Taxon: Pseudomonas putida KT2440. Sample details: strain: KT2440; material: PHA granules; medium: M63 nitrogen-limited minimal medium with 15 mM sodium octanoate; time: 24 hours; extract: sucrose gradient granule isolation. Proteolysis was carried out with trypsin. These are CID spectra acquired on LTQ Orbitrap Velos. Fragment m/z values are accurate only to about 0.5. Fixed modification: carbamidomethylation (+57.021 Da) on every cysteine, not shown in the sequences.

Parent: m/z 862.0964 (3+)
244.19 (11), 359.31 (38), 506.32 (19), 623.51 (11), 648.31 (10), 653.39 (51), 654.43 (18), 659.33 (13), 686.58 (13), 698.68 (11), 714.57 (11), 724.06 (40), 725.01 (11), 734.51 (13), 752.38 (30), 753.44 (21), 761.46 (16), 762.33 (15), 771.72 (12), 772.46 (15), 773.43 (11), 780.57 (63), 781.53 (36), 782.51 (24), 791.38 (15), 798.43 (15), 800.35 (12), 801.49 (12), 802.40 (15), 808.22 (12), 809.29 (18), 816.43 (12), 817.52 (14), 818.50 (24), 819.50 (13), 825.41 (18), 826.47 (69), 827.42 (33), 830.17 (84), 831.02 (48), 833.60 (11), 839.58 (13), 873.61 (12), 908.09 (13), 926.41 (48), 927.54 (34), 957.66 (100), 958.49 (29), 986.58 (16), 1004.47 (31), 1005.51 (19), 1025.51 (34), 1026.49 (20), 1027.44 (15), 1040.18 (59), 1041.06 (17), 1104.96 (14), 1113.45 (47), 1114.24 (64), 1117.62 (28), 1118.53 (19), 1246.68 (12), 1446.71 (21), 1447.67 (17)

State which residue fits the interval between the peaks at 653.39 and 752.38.
Subtraction gives 98.99, which matches the residue mass of valine (V) (99.07).

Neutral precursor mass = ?
Take the m/z, subtract 1.00728, multiply what remains by 3, and you get 2583.267 Da.

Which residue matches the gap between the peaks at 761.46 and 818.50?
Peak-to-peak difference 57.04; matches glycine (G), residue mass 57.02.

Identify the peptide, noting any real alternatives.
VYSPQADGSVIEAEIVSSVFFDPK
Est. probability: 0.99

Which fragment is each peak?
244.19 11 y2
359.31 38 y3
506.32 19 y4
623.51 11 ?
648.31 10 ?
653.39 51 y5
654.43 18 y5 M+1
659.33 13 b13++
686.58 13 ?
698.68 11 ?
714.57 11 ?
724.06 40 b14++
725.01 11 ?
734.51 13 y13++ or y6-H2O
752.38 30 y6
753.44 21 ?
761.46 16 b7
762.33 15 ?
771.72 12 ?
772.46 15 ?
773.43 11 ?
780.57 63 b15++
781.53 36 ?
782.51 24 ?
791.38 15 y14++
798.43 15 ?
800.35 12 b8-H2O
801.49 12 ?
802.40 15 ?
808.22 12 ?
809.29 18 ?
816.43 12 ?
817.52 14 ?
818.50 24 b8
819.50 13 b8 M+1
825.41 18 ?
826.47 69 ?
827.42 33 ?
830.17 84 b16++
831.02 48 ?
833.60 11 ?
839.58 13 y7
873.61 12 b17++
908.09 13 b18-H2O++
926.41 48 y8
927.54 34 y8 M+1
957.66 100 b19-H2O++
958.49 29 ?
986.58 16 b10-H2O
1004.47 31 b10
1005.51 19 ?
1025.51 34 y9
1026.49 20 y9 M+1
1027.44 15 ?
1040.18 59 b20++
1041.06 17 ?
1104.96 14 ?
1113.45 47 b21++
1114.24 64 ?
1117.62 28 b11
1118.53 19 b11 M+1
1246.68 12 b12
1446.71 21 b14
1447.67 17 b14 M+1